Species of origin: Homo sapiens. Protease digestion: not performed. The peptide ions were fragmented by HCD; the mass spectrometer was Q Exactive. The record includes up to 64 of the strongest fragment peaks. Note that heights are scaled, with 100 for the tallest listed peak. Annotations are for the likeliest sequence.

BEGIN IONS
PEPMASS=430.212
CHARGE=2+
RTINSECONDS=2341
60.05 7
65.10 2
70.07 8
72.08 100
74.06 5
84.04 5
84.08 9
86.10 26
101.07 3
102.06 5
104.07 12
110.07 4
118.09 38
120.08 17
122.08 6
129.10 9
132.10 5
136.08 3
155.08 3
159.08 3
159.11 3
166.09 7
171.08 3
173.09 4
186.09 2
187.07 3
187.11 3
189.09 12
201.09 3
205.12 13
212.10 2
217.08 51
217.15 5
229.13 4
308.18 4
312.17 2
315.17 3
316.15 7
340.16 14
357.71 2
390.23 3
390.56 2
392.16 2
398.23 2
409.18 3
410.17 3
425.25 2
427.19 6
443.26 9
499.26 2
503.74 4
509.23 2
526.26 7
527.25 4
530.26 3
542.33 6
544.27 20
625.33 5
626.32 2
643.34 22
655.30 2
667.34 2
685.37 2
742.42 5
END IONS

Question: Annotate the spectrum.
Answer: y1 +V = 118.09, y2 +S = 205.12, y6 = 544.27, y7 +V = 643.34, b2 +SE = 217.08, b3 +V = 316.15, b6 +PGG = 527.25, b7 +Q = 655.30, y2-H2O = 187.11, y3-H2O = 315.17, y6-H2O = 526.26, y7-H2O = 625.33, b6-H2O = 509.23, a1 = 60.05, a2 = 189.09, internal-PG = 155.08, internal-GQ = 186.09, internal-PGG = 212.10, internal-PGGQ = 340.16, internal-PGGQS = 427.19, immonium P = 70.07, immonium V = 72.08, immonium E-H2O = 84.04, immonium Q = 101.07, immonium E = 102.06

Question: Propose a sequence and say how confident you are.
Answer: SEVPGGQSV, probability 0.99

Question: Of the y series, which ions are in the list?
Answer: y1, y2, y6 and y7.

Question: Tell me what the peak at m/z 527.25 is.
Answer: You are looking at b6 at m/z 527.25, which corresponds to the first 6 residues (SEVPGG), charge 1+.

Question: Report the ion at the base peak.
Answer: The signal at m/z 72.08 is annotated immonium V: the immonium ion of valine.

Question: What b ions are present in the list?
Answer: b2, b3, b6 and b7.